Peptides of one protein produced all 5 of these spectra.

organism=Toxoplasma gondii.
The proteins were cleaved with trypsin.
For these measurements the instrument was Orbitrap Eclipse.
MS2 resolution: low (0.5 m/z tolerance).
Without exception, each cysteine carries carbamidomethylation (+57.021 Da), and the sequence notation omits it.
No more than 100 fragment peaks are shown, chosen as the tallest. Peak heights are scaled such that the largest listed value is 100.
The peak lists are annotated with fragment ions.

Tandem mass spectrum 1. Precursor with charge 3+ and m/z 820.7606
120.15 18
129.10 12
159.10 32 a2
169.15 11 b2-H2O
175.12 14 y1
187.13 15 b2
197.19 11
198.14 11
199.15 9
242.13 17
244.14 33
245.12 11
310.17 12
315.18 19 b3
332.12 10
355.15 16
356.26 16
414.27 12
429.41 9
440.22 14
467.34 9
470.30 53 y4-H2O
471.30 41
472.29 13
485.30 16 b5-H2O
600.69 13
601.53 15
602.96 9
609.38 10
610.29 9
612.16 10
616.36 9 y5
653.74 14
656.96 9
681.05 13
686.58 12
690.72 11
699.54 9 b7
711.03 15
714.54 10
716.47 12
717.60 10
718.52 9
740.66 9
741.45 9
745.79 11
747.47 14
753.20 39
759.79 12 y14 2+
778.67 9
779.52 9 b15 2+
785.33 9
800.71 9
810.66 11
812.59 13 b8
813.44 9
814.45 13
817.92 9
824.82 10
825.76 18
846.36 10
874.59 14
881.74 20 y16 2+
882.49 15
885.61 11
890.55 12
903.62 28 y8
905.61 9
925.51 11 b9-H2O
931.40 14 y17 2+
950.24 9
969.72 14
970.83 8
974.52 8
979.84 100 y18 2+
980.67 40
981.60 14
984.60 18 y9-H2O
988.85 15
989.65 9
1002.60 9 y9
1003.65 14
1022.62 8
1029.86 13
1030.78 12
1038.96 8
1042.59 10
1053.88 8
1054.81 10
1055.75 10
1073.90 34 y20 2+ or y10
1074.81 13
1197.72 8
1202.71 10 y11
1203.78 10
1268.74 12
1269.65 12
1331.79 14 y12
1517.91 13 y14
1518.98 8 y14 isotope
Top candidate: SVQSTPVLMSVEEAVSAEKEAIR (firm)

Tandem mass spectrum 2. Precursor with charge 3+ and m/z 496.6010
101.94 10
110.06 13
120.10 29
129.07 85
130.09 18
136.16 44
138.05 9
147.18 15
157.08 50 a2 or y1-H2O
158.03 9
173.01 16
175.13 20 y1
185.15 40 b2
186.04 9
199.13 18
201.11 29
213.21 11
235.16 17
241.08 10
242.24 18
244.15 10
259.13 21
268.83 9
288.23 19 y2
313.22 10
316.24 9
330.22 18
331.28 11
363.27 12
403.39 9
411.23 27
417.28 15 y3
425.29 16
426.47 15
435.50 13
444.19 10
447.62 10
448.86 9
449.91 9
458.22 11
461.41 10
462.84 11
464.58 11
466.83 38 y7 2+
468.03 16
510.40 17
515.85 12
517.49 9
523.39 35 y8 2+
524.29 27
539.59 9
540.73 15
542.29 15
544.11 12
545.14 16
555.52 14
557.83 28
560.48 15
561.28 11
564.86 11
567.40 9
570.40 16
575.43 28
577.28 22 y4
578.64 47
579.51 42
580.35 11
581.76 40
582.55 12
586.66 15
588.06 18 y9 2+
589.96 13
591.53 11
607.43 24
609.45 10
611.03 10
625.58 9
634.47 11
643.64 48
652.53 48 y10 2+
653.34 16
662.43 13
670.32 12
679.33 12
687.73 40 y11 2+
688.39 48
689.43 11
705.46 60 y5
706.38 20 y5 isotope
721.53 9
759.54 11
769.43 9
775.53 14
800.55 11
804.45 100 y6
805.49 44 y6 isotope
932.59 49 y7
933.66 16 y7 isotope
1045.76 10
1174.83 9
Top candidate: LAEELKVQCELR (firm)

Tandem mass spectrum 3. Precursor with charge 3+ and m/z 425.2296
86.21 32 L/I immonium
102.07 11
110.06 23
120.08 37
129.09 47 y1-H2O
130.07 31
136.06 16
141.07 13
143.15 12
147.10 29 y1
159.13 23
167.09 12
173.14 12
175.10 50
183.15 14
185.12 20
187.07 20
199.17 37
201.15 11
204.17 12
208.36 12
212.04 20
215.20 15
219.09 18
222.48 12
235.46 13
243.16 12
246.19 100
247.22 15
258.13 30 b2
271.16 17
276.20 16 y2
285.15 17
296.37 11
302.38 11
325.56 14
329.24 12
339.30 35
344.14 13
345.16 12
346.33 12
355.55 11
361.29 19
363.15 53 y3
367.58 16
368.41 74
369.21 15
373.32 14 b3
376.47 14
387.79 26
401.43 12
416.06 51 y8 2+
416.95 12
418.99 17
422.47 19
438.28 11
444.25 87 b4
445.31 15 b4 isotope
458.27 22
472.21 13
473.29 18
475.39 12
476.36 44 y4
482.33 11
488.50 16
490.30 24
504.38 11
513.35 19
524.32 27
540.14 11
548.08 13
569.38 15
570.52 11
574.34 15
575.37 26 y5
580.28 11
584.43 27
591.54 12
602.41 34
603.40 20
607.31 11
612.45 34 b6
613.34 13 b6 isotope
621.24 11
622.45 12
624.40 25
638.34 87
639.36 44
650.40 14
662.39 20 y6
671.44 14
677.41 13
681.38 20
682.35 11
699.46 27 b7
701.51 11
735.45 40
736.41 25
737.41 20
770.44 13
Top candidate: TRDAPASVLSEK (firm)

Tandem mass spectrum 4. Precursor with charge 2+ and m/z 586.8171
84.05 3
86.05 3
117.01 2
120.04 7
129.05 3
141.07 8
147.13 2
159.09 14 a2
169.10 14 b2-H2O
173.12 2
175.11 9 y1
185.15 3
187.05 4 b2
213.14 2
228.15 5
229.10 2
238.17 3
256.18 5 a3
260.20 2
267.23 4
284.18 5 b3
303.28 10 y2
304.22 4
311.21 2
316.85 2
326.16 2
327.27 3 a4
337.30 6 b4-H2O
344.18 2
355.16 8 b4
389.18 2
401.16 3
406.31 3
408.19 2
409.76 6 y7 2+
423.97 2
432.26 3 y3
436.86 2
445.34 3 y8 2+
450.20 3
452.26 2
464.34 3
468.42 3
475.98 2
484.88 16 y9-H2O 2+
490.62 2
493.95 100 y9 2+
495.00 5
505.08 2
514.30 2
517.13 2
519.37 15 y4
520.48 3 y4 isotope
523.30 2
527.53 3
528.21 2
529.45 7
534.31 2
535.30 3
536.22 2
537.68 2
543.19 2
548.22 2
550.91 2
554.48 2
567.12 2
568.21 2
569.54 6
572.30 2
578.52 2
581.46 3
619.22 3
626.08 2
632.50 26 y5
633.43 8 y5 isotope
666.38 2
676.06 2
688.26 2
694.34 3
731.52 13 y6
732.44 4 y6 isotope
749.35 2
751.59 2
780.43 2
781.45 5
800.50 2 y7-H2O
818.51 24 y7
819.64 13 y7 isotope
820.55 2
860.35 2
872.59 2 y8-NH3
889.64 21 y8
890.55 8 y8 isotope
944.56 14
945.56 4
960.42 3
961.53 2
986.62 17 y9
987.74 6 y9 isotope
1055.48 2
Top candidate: DAPASVLSEKR (firm)

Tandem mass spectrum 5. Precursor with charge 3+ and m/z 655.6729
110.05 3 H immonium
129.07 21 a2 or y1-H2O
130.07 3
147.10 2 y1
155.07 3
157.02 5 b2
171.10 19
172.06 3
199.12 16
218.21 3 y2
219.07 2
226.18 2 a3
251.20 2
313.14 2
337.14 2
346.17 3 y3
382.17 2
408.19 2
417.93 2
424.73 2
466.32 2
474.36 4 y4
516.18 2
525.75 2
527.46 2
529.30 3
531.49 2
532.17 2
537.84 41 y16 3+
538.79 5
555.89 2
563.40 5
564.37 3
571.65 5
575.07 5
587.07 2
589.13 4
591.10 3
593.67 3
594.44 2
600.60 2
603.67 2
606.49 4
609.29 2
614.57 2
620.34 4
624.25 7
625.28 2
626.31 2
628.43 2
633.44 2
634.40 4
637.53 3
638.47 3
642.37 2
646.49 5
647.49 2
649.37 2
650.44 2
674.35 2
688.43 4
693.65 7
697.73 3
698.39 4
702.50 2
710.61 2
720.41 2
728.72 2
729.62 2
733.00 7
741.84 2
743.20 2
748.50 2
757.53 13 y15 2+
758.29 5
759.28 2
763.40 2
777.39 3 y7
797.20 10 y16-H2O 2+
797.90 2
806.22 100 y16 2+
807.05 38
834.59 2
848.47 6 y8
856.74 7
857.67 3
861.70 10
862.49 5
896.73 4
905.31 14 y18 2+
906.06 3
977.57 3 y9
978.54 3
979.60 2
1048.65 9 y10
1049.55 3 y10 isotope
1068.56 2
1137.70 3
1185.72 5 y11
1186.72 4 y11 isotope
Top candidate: GVPTPGASLHAEASTDKQAK (firm)

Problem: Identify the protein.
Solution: Formation of crista junctions protein 1 (TGME49_213670, S8F910).

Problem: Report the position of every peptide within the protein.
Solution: GVPTPGASLHAEASTDKQAK (151-170), TRDAPASVLSEK (299-310), DAPASVLSEKR (301-311), SVQSTPVLMSVEEAVSAEKEAIR (402-424), LAEELKVQCELR (506-517).

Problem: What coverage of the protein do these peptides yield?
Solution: Residues covered: 68; residues in the protein: 790; coverage: 9%.